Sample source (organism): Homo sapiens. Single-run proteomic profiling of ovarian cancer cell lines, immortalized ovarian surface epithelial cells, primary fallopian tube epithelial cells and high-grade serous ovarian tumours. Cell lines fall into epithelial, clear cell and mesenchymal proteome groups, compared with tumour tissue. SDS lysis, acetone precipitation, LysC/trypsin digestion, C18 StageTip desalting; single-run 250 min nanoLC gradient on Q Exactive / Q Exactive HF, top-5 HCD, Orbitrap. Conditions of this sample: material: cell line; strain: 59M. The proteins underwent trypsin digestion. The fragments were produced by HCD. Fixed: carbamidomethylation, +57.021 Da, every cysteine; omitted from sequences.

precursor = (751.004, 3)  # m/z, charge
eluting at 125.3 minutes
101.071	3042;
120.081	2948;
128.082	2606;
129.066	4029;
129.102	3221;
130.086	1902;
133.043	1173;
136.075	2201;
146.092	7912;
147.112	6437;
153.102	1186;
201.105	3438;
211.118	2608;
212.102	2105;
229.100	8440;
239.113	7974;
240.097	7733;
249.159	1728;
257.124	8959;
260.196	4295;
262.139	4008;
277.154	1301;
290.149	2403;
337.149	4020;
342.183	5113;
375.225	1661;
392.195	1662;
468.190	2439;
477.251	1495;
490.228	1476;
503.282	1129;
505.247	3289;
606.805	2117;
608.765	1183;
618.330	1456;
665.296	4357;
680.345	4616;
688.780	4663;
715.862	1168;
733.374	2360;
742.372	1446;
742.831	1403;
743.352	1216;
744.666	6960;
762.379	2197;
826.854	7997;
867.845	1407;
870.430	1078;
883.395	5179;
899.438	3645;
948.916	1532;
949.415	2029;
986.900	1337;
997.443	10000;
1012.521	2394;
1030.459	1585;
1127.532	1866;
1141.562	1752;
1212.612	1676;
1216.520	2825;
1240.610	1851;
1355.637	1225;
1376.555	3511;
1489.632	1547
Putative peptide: QQPMIYICGECHTENEIK selected as M+1
Match probability: 0.90
Competing matches: none close
Formula: C94H148N26O32S3; Matched intensity: 68%; Bonds covered: 13 of 17; From protein: DNA-directed RNA polymerases I, II, and III subunit RPABC4 (POLR2K, P53803); Location: 12-29; Species: Homo sapiens; Measured neutral mass: 2249.990 Da (M+1 peak)
Matched peaks:
* 147.11 = y(1) +K
* 260.20 = y(2) +I
* 503.28 = y(4) +NE
* 733.37 = y(6) +TE
* 870.43 = y(7) +H
* 1030.46 = y(8) +C
* 1216.52 = y(10) +GE
* 608.77 = y(10)++
* 1376.56 = y(11) +C
* 688.78 = y(11)++
* 1489.63 = y(12) +I
* 826.85 = y(13)++ +Y
* 883.40 = y(14)++ +I
* 948.92 = y(15)++ +M
* 997.44 = y(16)++ +P
* 665.30 = y(16)+++
* 257.12 = b(2) +QQ
* 129.10 = y(1)-H2O
* 130.09 = y(1)-NH3
* 239.11 = b(2)-H2O
* 240.10 = b(2)-NH3
* 337.15 = b(3)-NH3
* 468.19 = b(4)-NH3
* 743.35 = b(6)-H2O
* 986.90 = b(16)-H2O++
* 101.07 = a(1)
* 744.67 = parent-H2O+++
* 201.11 = internal-PM-CO
* 229.10 = internal-PM
* 249.16 = internal-IY-CO
* 277.15 = internal-IY
* 342.18 = internal-PMI
* 505.25 = internal-PMIY
* 618.33 = internal-PMIYI
* 133.04 = imm(C(cam))
* 136.08 = imm(Y)
* 949.42 = y(15)++ isotope